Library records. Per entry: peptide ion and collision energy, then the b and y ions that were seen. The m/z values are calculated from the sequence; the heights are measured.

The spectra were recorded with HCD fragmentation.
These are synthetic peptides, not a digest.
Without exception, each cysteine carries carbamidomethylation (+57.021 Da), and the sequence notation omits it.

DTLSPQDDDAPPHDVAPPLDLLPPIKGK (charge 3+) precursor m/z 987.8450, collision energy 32
Ion at 147.113, int. 2 (y1) / Ion at 204.134, int. 6 (y2) / Ion at 217.082, int. 23 (b2) / Ion at 320.213, int. 1 (y6 2+) / Ion at 330.166, int. 13 (b3) /
Ion at 332.229, int. 9 (y3) / Ion at 417.198, int. 11 (b4) / Ion at 542.366, int. 9 (y5) / Ion at 595.879, int. 2 (y11 2+) / Ion at 639.419, int. 100 (y6) /
Ion at 644.405, int. 33 (y12 2+) / Ion at 752.503, int. 6 (y7) / Ion at 855.501, int. 2 (y16 2+) / Ion at 865.587, int. 6 (y8) / Ion at 952.554, int. 19 (y18 2+) /
Ion at 980.614, int. 4 (y9) / Ion at 1045.586, int. 3 (y20 2+) / Ion at 1103.099, int. 2 (y21 2+) / Ion at 1160.613, int. 3 (y22 2+) / Ion at 1190.751, int. 7 (y11) /
Ion at 1224.642, int. 2 (y23 2+) / Ion at 1273.168, int. 13 (y24 2+) / Ion at 1287.803, int. 21 (y12) / Ion at 1316.684, int. 4 (y25 2+) / Ion at 1358.841, int. 6 (y13) /
Ion at 1457.909, int. 2 (y14) / Ion at 1504.619, int. 2 (b14) / Ion at 1572.936, int. 2 (y15) / Ion at 1603.687, int. 1 (b15) / Ion at 1674.724, int. 3 (b16)

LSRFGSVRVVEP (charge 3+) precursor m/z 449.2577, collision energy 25
Ion at 116.071, int. 31 (y1) / Ion at 201.123, int. 1 (b2) / Ion at 245.113, int. 1 (y2) / Ion at 281.161, int. 1 (b5 2+) / Ion at 324.677, int. 1 (b6 2+) /
Ion at 357.224, int. 1 (b3) / Ion at 443.250, int. 1 (y4) / Ion at 452.262, int. 2 (b8 2+) / Ion at 501.796, int. 4 (b9 2+) / Ion at 504.293, int. 1 (b4) /
Ion at 551.330, int. 23 (b10 2+) / Ion at 561.314, int. 1 (b5) / Ion at 573.325, int. 1 (y10 2+) / Ion at 599.351, int. 1 (y5) / Ion at 615.851, int. 100 (b11 2+) /
Ion at 616.841, int. 15 (y11 2+) / Ion at 648.346, int. 1 (b6) / Ion at 698.420, int. 1 (y6)

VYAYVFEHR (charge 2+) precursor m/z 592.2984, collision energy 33
Ion at 175.119, int. 15 (y1) / Ion at 263.139, int. 60 (b2) / Ion at 294.648, int. 1 (y4 2+) / Ion at 312.178, int. 27 (y2) / Ion at 334.176, int. 34 (b3) /
Ion at 344.182, int. 4 (y5 2+) / Ion at 425.714, int. 9 (y6 2+) / Ion at 441.220, int. 9 (y3) / Ion at 461.233, int. 10 (y7 2+) / Ion at 497.239, int. 4 (b4) /
Ion at 542.764, int. 9 (y8 2+) / Ion at 588.289, int. 52 (y4) / Ion at 596.308, int. 1 (b5) / Ion at 687.357, int. 48 (y5) / Ion at 850.421, int. 49 (y6) /
Ion at 921.458, int. 100 (y7) / Ion at 1084.521, int. 14 (y8)

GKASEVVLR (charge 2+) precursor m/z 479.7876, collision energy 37
Ion at 175.119, int. 28 (y1) / Ion at 186.124, int. 32 (b2) / Ion at 257.161, int. 10 (b3) / Ion at 288.203, int. 6 (y2) / Ion at 344.193, int. 1 (b4) /
Ion at 387.271, int. 9 (y3) / Ion at 451.277, int. 3 (y8 2+) / Ion at 473.235, int. 1 (b5) / Ion at 486.340, int. 22 (y4) / Ion at 572.304, int. 1 (b6) /
Ion at 615.382, int. 15 (y5) / Ion at 702.414, int. 60 (y6) / Ion at 773.452, int. 100 (y7)

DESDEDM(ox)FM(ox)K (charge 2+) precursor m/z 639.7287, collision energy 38
Ion at 147.113, int. 42 (y1) / Ion at 245.077, int. 100 (b2) / Ion at 294.148, int. 25 (y2) / Ion at 332.109, int. 14 (b3) / Ion at 441.217, int. 13 (y3) /
Ion at 703.279, int. 15 (y5) / Ion at 947.349, int. 11 (y7) / Ion at 1034.380, int. 16 (y8)

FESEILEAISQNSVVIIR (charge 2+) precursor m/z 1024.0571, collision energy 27
Ion at 175.119, int. 14 (y1) / Ion at 277.118, int. 7 (b2) / Ion at 288.203, int. 16 (y2) / Ion at 364.150, int. 3 (b3) / Ion at 401.287, int. 30 (y3) /
Ion at 493.193, int. 11 (b4) / Ion at 500.355, int. 22 (y4) / Ion at 599.424, int. 4 (y5) / Ion at 606.277, int. 17 (b5) / Ion at 686.456, int. 8 (y6) /
Ion at 719.361, int. 12 (b6) / Ion at 777.964, int. 1 (y14 2+) / Ion at 800.499, int. 18 (y7) / Ion at 848.404, int. 11 (b7) / Ion at 919.441, int. 27 (b8) /
Ion at 928.557, int. 22 (y8) / Ion at 1015.589, int. 100 (y9) / Ion at 1032.525, int. 19 (b9) / Ion at 1119.557, int. 4 (b10) / Ion at 1128.674, int. 38 (y10) /
Ion at 1199.711, int. 38 (y11) / Ion at 1247.615, int. 1 (b11) / Ion at 1328.753, int. 26 (y12) / Ion at 1361.658, int. 2 (b12) / Ion at 1441.837, int. 20 (y13) /
Ion at 1448.690, int. 1 (b13) / Ion at 1547.759, int. 1 (b14) / Ion at 1554.921, int. 3 (y14) / Ion at 1646.827, int. 1 (b15)

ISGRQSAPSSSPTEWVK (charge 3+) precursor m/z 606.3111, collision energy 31
Ion at 147.113, int. 7 (y1) / Ion at 201.123, int. 6 (b2) / Ion at 246.181, int. 5 (y2) / Ion at 315.172, int. 2 (b6 2+) / Ion at 350.690, int. 6 (b7 2+) /
Ion at 380.205, int. 26 (y6 2+) / Ion at 399.217, int. 5 (b8 2+) / Ion at 414.246, int. 3 (b4) / Ion at 423.721, int. 3 (y7 2+) / Ion at 432.261, int. 11 (y3) /
Ion at 442.733, int. 1 (b9 2+) / Ion at 529.765, int. 1 (b11 2+) / Ion at 542.305, int. 1 (b5) / Ion at 559.280, int. 30 (y10 2+) / Ion at 561.303, int. 5 (y4) /
Ion at 629.337, int. 11 (b6) / Ion at 662.351, int. 10 (y5) / Ion at 700.374, int. 100 (b7) / Ion at 759.404, int. 59 (y6) / Ion at 808.905, int. 14 (y15 2+) /
Ion at 846.436, int. 18 (y7) / Ion at 852.421, int. 36 (y16 2+) / Ion at 884.458, int. 8 (b9) / Ion at 933.468, int. 29 (y8) / Ion at 971.490, int. 7 (b10) /
Ion at 1020.500, int. 28 (y9) / Ion at 1058.522, int. 6 (b11) / Ion at 1117.552, int. 28 (y10)

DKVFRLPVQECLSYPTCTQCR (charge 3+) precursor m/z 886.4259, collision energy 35
Ion at 175.119, int. 26 (y1) / Ion at 244.129, int. 12 (b2) / Ion at 335.150, int. 4 (y2) / Ion at 343.198, int. 10 (b3) / Ion at 461.697, int. 25 (y7 2+) /
Ion at 463.208, int. 6 (y3) / Ion at 478.290, int. 1 (b8 2+) / Ion at 542.319, int. 9 (b9 2+) / Ion at 543.229, int. 4 (y8 2+) / Ion at 564.256, int. 9 (y4) /
Ion at 606.840, int. 11 (b10 2+) / Ion at 646.367, int. 10 (b5) / Ion at 686.856, int. 7 (b11 2+) / Ion at 724.286, int. 13 (y5) / Ion at 743.398, int. 4 (b12 2+) /
Ion at 759.451, int. 10 (b6) / Ion at 786.914, int. 2 (b13 2+) / Ion at 825.334, int. 19 (y6) / Ion at 868.445, int. 4 (b14 2+) / Ion at 922.387, int. 100 (y7) /
Ion at 955.572, int. 9 (b8) / Ion at 1083.631, int. 7 (b9) / Ion at 1085.450, int. 16 (y8) / Ion at 1158.040, int. 2 (y18 2+) / Ion at 1172.482, int. 21 (y9) /
Ion at 1207.574, int. 4 (y19 2+) / Ion at 1212.674, int. 8 (b10) / Ion at 1285.566, int. 2 (y10) / Ion at 1372.704, int. 2 (b11)

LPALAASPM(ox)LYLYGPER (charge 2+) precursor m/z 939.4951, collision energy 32
Ion at 175.119, int. 7 (y1) / Ion at 211.144, int. 30 (b2) / Ion at 282.181, int. 100 (b3) / Ion at 395.265, int. 18 (b4) / Ion at 401.214, int. 4 (y3) /
Ion at 458.236, int. 19 (y4) / Ion at 466.302, int. 14 (b5) / Ion at 537.340, int. 9 (b6) / Ion at 621.299, int. 14 (y5) / Ion at 624.372, int. 4 (b7) /
Ion at 627.813, int. 7 (y10 2+) / Ion at 671.329, int. 1 (y11 2+) / Ion at 734.383, int. 12 (y6) / Ion at 868.460, int. 1 (b9) / Ion at 882.953, int. 1 (y16 2+) /
Ion at 897.446, int. 11 (y7) / Ion at 1010.531, int. 8 (y8) / Ion at 1144.607, int. 1 (b11) / Ion at 1157.566, int. 2 (y9) / Ion at 1254.619, int. 30 (y10) /
Ion at 1341.651, int. 18 (y11) / Ion at 1412.688, int. 17 (y12) / Ion at 1420.755, int. 23 (b13) / Ion at 1483.725, int. 14 (y13) / Ion at 1596.809, int. 3 (y14) /
Ion at 1667.846, int. 3 (y15)

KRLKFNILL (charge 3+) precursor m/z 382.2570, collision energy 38
Ion at 132.102, int. 100 (y1) / Ion at 245.186, int. 9 (y2) / Ion at 285.203, int. 21 (b2) / Ion at 337.229, int. 18 (b5 2+) / Ion at 394.250, int. 42 (b6 2+) /
Ion at 398.287, int. 23 (b3) / Ion at 450.793, int. 14 (b7 2+) / Ion at 526.382, int. 34 (b4) / Ion at 673.451, int. 26 (b5) / Ion at 787.494, int. 69 (b6) /
Ion at 900.578, int. 12 (b7)